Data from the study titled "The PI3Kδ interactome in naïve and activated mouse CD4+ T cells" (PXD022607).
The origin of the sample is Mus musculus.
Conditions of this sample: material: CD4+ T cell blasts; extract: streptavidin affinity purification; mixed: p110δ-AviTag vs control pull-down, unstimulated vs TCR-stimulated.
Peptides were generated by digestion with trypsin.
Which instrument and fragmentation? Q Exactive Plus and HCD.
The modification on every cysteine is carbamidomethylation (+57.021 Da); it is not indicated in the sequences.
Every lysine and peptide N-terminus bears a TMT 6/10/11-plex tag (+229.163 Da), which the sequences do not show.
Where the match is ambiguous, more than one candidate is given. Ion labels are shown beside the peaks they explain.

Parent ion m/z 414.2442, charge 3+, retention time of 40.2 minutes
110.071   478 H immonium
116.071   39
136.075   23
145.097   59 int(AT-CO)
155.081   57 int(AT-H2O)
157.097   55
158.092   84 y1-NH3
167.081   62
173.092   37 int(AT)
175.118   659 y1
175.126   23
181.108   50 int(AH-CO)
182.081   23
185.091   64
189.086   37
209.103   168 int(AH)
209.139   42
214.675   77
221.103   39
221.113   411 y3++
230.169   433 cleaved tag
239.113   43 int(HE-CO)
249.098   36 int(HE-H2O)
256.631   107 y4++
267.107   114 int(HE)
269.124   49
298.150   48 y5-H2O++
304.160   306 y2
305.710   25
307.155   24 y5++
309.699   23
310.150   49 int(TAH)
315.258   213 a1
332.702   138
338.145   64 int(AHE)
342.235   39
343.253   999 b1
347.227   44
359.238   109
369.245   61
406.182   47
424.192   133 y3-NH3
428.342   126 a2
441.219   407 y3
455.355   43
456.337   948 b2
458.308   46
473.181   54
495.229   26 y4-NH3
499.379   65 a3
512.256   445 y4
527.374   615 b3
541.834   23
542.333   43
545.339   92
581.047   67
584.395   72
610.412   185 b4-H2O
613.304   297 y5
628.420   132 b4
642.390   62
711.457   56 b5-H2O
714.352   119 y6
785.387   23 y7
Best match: LIATTAHER - confident, 99%
Chemical formula: C51[13C]4H94N15[15N]O16; Calculated monoisotopic mass: 1239.7138 Da; Share of listed intensity explained: 84%; Bond coverage: 8 of 8; Protein's organism: Mus musculus